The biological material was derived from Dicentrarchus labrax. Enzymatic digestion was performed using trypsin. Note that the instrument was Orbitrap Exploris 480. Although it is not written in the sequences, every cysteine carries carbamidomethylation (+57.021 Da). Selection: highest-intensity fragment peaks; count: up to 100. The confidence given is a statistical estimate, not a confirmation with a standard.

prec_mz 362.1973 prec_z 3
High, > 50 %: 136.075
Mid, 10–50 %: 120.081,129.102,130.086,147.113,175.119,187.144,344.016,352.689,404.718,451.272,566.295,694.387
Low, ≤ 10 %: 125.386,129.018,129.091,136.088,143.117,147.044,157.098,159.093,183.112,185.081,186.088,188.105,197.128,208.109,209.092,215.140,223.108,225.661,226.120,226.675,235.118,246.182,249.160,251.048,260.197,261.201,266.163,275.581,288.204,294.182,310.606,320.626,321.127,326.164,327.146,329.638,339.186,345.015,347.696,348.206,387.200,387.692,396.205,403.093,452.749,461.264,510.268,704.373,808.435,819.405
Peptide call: YINKDYLR (prob. 99%)
Modified residues: none | Chemical formula: C50H77N13O14 | Protein: Serpin domain-containing protein (LOC127368456, A0A8C4H2Q1) | Location: 283-290 | Species: Dicentrarchus labrax | Order not shown by the fragments: none
Peak assignments:
- y1, 175.119
- y2, 288.204
- y3, 451.272
- y4, 566.295
- y5, 694.387
- y5^2+, 347.696
- y6, 808.435
- y6^2+, 404.718
- y7^2+, 461.264
- y5-NH3^2+, 339.186
- y6-NH3^2+, 396.205
- y7-NH3^2+, 452.749
- a2, 249.160
- immonium Y, 136.075